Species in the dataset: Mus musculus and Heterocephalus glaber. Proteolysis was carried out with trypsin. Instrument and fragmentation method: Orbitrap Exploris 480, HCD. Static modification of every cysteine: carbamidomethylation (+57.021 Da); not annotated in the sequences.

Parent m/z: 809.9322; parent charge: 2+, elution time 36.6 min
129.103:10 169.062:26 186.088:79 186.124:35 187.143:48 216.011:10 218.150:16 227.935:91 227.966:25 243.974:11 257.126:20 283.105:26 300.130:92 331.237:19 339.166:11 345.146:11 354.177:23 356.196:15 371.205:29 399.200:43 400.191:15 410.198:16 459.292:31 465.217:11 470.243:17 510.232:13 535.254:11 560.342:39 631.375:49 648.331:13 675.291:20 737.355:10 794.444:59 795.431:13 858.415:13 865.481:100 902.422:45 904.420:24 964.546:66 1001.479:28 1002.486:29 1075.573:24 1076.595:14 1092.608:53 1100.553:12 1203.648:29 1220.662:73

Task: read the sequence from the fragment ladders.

The precursor, m/z 809.9322 with charge state 2+, has neutral mass 1617.850 Da.

Reading the y ions from the C-terminus, with water plus a proton (19.018) as the start:
y2 218.150: +199.132 = a gap, perhaps A + K
y3 331.237: +113.087 = L/I
y? 459.292: +128.055 = a gap, perhaps Q, or A + G
y? 560.342: +101.050 = T
y? 631.375: +71.033 = A
y? 794.444: +163.069 = Y
y? 865.481: +71.037 = A
y? 964.546: +99.065 = V
y? 1092.608: +128.062 = Q
y? 1220.662: +128.054 = Q
The last y ion falls 398.20 short of MH+, which corresponds to residues not identified by this step

The b ions, taken from the N-terminus, build up from a proton (1.007):
b2 186.088: +185.081 = a gap, perhaps A + N, or G + Q
b3 300.130: +114.042 = N
b4 399.200: +99.070 = V

These steps get as far as [gap 185.081]NVQQVAYAT[gap 128.055]L[gap 199.132], leaving the gaps open. Any L could be I.

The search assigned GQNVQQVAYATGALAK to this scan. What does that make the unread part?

GQ accounts for the 185.081 gap (calc. 185.080).
GA accounts for the 128.055 gap (calc. 128.059).
AK accounts for the 199.132 gap (calc. 199.132).
Total: 1617.847 Da calculated, 1617.850 Da from the precursor.

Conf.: very strong, 99%
Peaks accounted for:
218.150: y2
331.237: y3
459.292: y5
560.342: y6
631.375: y7
794.444: y8
865.481: y9
964.546: y10
1092.608: y11
1220.662: y12
186.088: b2
300.130: b3
399.200: b4
129.103: y1-18
1075.573: y11-17
1203.648: y12-17
169.062: b2-17
283.105: b3-17
510.232: b5-17
737.355: b7-17
371.205: a4
257.126: QQ internal
356.196: VQQ internal